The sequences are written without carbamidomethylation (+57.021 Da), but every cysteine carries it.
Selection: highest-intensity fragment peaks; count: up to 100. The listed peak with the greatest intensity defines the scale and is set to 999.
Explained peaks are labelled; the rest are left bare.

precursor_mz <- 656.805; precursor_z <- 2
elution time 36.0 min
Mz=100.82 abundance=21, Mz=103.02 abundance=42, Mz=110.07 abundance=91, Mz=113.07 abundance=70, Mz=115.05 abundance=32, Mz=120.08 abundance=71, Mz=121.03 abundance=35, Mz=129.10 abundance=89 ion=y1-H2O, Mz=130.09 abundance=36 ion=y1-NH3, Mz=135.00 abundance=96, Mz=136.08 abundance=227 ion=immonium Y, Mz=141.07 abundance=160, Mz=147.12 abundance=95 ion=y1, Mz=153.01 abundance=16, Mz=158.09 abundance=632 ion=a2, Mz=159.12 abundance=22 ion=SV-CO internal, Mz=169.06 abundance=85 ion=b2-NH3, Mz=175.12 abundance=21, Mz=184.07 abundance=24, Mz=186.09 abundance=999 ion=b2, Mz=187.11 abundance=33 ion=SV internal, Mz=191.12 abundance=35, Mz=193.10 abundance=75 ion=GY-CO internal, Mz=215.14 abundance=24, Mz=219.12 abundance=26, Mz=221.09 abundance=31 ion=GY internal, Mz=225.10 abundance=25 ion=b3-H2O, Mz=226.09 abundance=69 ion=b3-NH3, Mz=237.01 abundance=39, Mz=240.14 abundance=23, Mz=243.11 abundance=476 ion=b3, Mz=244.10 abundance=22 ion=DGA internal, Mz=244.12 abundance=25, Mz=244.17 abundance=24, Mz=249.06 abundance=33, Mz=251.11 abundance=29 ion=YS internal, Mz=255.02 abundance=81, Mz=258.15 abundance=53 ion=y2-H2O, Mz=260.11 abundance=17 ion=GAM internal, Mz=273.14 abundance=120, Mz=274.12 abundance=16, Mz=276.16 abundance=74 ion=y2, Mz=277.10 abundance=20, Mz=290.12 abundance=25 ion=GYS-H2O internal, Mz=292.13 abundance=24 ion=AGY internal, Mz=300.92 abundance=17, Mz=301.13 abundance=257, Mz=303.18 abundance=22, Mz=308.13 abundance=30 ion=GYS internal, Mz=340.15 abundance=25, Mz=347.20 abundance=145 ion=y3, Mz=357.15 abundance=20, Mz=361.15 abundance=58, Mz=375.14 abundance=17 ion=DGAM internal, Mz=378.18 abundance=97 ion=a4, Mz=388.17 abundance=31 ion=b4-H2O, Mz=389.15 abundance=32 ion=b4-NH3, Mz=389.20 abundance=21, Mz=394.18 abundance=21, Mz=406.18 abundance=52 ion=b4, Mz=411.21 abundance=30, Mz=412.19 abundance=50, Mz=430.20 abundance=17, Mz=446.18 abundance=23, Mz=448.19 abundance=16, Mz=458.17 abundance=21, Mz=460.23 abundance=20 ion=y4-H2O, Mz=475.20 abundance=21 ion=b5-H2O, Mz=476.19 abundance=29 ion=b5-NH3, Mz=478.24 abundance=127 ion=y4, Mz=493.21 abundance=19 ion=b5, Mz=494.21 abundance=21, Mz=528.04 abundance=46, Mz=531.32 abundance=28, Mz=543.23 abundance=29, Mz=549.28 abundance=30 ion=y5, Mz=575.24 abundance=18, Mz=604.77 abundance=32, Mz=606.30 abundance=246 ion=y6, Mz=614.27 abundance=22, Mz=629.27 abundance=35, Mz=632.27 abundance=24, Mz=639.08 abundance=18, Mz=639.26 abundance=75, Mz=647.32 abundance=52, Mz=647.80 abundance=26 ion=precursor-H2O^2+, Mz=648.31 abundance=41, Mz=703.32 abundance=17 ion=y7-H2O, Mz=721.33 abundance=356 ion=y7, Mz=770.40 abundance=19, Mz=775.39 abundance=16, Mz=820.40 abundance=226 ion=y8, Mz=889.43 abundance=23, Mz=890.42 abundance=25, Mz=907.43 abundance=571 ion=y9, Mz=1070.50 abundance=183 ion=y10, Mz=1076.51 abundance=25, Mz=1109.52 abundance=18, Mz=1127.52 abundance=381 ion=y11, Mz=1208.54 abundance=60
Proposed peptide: NAGYSVDGAMAEK (prob. 99%)
Mods: none
Calculated monoisotopic mass: 1311.5765 Da
Intensity explained: 71%

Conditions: Conditions of this sample: material: bacterial cells; medium: meat simulation medium; time: exponential growth phase. Proteolysis was carried out with trypsin. Acquisition details: instrument Q Exactive HF-X, fragmentation HCD.